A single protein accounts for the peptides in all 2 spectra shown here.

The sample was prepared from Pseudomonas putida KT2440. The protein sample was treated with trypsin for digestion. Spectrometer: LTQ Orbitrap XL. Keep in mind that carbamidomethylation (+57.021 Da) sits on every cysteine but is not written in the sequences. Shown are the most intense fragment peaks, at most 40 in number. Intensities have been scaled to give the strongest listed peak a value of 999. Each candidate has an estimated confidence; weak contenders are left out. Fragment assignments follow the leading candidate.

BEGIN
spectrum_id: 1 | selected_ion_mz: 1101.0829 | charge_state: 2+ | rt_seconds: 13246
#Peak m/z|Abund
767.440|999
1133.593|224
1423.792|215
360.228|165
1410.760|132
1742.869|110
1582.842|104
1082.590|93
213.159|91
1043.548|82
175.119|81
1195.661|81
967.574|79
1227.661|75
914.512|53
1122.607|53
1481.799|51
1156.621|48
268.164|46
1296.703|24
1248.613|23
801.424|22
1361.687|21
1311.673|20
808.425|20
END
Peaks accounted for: y1 +R = 175.12 | y7 = 767.44 | y10 +DSI = 1082.59 | y11 +L = 1195.66 | y12 +T = 1296.70 | y13 +N = 1410.76 | y14 +A = 1481.80 | y15 +T = 1582.84 | y16 +C = 1742.87 | b2 +VL = 213.16 | b3 +F = 360.23 | IPG internal = 268.16
Top hit: VLFVCTANTLDSIPGPLLDR (very high)

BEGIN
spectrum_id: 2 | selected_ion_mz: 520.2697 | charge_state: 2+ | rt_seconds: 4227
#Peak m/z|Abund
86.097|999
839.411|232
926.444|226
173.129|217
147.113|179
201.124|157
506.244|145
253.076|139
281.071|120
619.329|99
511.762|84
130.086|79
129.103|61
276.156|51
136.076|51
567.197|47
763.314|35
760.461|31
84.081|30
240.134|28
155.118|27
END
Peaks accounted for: y1 +K = 147.11 | y2 +E = 276.16 | y4 +TE = 506.24 | y5 +I = 619.33 | y7 +GY = 839.41 | y8 +S = 926.44 | b2 +LS = 201.12 | y1-H2O = 129.10 | y1-NH3 = 130.09 | b3-H2O = 240.13 | a2 = 173.13 | p-NH3(2+) = 511.76 | imm(K-NH3) = 84.08 | imm(L/I) = 86.10 | imm(Y) = 136.08
Top hit: LSGYITEEK (very high)

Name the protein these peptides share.
Lon protease (lon-I, Q88MX5).

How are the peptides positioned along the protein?
VLFVCTANTLDSIPGPLLDR (501-520), LSGYITEEK (526-534).

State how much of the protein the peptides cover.
4% (29 of 805 residues).